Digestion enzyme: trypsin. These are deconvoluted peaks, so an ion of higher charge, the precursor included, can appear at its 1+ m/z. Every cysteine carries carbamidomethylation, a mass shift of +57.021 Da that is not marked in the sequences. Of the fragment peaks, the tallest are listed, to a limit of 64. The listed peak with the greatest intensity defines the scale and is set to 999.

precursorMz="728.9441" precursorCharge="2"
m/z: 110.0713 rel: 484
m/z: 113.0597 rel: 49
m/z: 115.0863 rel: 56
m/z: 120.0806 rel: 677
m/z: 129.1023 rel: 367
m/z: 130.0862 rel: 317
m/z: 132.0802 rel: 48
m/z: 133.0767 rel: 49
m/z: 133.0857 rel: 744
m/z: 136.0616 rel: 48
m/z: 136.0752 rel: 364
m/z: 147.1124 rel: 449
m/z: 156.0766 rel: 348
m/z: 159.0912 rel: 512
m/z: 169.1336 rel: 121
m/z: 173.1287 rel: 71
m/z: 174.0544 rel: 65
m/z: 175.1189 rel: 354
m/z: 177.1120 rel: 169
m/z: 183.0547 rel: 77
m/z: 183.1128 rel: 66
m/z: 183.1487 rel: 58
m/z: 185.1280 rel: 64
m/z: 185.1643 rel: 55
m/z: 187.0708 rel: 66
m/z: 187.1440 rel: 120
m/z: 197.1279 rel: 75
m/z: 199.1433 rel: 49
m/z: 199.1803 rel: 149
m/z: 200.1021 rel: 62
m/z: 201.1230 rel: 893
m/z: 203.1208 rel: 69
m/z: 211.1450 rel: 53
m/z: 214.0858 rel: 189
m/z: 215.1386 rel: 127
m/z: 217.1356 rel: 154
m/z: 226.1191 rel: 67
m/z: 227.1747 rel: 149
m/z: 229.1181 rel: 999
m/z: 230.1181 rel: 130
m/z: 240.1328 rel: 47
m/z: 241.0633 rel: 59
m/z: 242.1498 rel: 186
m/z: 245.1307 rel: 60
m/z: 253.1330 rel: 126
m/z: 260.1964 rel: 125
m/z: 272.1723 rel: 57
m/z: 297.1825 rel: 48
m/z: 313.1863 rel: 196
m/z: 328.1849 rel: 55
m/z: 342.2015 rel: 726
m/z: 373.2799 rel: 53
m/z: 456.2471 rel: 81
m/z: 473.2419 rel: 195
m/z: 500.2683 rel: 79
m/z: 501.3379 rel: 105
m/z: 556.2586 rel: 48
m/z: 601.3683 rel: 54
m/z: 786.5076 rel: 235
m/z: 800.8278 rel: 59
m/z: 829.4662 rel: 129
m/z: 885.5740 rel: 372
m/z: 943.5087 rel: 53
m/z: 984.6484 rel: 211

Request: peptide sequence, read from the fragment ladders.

The neutral mass calculated from the precursor m/z 728.9441 and charge 2+ is 1455.874 Da.

y series, C-terminal residue first, counted from water plus a proton (19.018):
y1 147.1124: +128.0946 = K
y2 260.1964: +113.0840 = L/I
y3 373.2799: +113.0835 = L/I
y4 501.3379: +128.0580 = Q
y? 786.5076: +285.1697 = a stretch of undetermined residues
y? 885.5740: +99.0664 = V
y? 984.6484: +99.0744 = V
Taking the last y ion from MH+ leaves 472.23 = a stretch of undetermined residues

Stepping through the b ions from the N-terminus, beginning from a proton (1.007):
b2 229.1181: +228.1108 = maybe D + L/I, or E + V, or M + P; order not shown
b3 342.2015: +113.0834 = L/I
b4 473.2419: +131.0404 = M

Together the steps give <228.1108>LMVV<285.1697>QLLK, with each open stretch written as its mass. Any L could be I.

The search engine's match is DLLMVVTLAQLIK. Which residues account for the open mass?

228.1108: DL, 228.111 by calculation
285.1697: TLA, 285.169 by calculation
Calculated mass 1455.873 Da; observed 1455.874 Da.

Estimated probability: 99%
Peaks accounted for: 147.1124 (y1 +K), 260.1964 (y2 +I), 373.2799 (y3 +L), 501.3379 (y4 +Q), 786.5076 (y7 +TLA), 885.5740 (y8 +V), 984.6484 (y9 +V), 229.1181 (b2 +DL), 342.2015 (b3 +L), 473.2419 (b4 +M), 129.1023 (y1-H2O), 130.0862 (y1-NH3), 201.1230 (a2), 313.1863 (int. LAQ)